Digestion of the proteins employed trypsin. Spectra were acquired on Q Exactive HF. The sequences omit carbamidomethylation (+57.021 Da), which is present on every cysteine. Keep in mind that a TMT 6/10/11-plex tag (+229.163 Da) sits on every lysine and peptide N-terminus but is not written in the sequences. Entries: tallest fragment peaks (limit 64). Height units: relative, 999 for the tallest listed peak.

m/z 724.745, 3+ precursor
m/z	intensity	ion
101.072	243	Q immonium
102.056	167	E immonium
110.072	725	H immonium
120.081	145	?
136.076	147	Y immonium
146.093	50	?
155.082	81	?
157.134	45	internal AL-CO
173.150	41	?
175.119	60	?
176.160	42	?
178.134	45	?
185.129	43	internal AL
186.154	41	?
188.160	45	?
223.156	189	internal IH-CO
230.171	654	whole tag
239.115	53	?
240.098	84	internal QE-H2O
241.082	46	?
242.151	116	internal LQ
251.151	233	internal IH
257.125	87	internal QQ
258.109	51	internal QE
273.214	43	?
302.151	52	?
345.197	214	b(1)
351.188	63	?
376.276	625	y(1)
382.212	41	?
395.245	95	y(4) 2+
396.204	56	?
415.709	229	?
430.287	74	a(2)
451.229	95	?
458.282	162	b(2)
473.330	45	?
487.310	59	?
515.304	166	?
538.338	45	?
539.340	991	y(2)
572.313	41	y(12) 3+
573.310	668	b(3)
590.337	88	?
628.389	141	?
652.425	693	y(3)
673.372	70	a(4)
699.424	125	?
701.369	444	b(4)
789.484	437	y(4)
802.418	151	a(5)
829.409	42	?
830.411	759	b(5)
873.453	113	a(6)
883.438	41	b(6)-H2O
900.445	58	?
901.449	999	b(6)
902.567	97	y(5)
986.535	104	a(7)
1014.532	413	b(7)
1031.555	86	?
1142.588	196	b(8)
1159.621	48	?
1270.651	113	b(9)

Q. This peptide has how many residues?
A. 14 residues.

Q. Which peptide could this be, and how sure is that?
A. DIDQEALQQIHLYK
Match probability: 0.99
Also possible: -